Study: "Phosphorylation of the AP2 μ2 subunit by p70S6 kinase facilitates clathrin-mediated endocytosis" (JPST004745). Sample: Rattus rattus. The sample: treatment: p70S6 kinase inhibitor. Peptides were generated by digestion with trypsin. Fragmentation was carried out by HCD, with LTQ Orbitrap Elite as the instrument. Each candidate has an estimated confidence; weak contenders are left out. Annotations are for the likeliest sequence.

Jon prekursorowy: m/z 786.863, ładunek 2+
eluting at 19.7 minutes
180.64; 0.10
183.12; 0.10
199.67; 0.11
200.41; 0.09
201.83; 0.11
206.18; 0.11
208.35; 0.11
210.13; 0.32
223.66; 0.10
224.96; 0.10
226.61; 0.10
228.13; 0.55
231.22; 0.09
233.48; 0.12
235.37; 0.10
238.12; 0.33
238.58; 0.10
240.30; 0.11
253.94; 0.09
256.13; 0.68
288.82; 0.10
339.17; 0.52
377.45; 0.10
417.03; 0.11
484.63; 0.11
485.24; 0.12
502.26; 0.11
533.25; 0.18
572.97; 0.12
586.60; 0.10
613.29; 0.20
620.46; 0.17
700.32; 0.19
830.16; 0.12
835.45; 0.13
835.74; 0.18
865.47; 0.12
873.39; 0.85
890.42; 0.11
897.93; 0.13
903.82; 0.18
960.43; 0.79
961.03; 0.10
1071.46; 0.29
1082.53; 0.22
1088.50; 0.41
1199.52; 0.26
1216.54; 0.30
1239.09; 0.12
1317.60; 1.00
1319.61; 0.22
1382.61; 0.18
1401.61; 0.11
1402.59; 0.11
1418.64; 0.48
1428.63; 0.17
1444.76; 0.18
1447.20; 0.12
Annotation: 533.25 is y4 | 873.39 is y7 | 960.43 is y8 | 1088.50 is y9 | 1216.54 is y10 | 1317.60 is y11 | 1418.64 is y12 | 256.13 is b2 | 485.24 is b4 | 613.29 is b5 | 700.32 is b6 | 1071.46 is y9-NH3 | 1199.52 is y10-NH3 | 1401.61 is y12-NH3 | 238.12 is b2-H2O | 339.17 is b3-H2O | 228.13 is a2
Top candidate: (cam)-PTTQQSPQDEQEK (possible)